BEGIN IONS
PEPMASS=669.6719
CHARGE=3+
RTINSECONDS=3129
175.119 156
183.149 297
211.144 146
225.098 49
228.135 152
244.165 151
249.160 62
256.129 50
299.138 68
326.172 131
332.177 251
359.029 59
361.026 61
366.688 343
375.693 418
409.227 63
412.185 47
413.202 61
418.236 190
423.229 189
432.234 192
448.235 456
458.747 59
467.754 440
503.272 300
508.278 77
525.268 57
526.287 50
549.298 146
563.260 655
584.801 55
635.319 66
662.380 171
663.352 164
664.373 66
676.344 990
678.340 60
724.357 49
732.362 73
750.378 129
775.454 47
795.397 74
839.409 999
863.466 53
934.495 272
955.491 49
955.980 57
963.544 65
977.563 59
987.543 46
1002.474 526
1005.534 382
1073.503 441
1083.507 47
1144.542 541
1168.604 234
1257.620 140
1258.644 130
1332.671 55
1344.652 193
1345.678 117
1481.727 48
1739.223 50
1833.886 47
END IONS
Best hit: PLDSIHSLAAYYIDC[+57.0215]IR (0.99)
Modified residues: carbamidomethylation on C15; Elemental formula: C90H139N23O27S; Bond coverage: 15 of 16; Protein: Fatty acid synthase (FASN, P49327); Residues: 2278-2294; Protein's organism: Homo sapiens; Stretches of unproven order: C15-I16
Peaks accounted for: 175.119 y1+, 448.235 y3+, 563.260 y4+, 676.344 y5+, 839.409 y6+, 1002.474 y7+, 1073.503 y8+, 1144.542 y9+, 1257.620 y10+, 1344.652 y11+, 1481.727 y12+, 955.491 y16++, 211.144 b2+, 326.172 b3+, 413.202 b4+, 526.287 b5+, 663.352 b6+, 332.177 b6++, 750.378 b7+, 375.693 b7++, 863.466 b8+, 432.234 b8++, 934.495 b9+, 467.754 b9++, 1005.534 b10+, 503.272 b10++, 1168.604 b11+, 584.801 b11++, 508.278 b5-H2O+, 732.362 b7-H2O+, 366.688 b7-H2O++, 423.229 b8-H2O++, 458.747 b9-H2O++, 183.149 a2+, 225.098 internal HS

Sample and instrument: The sample was prepared from Homo sapiens. Sample conditions: run type: fraction series; strain: MHCC97H; material: cells; health: hepatocellular carcinoma; method: Q Exactive, data-dependent LC-MS/MS; fraction: fraction 18. The experiment used HCD for fragmentation.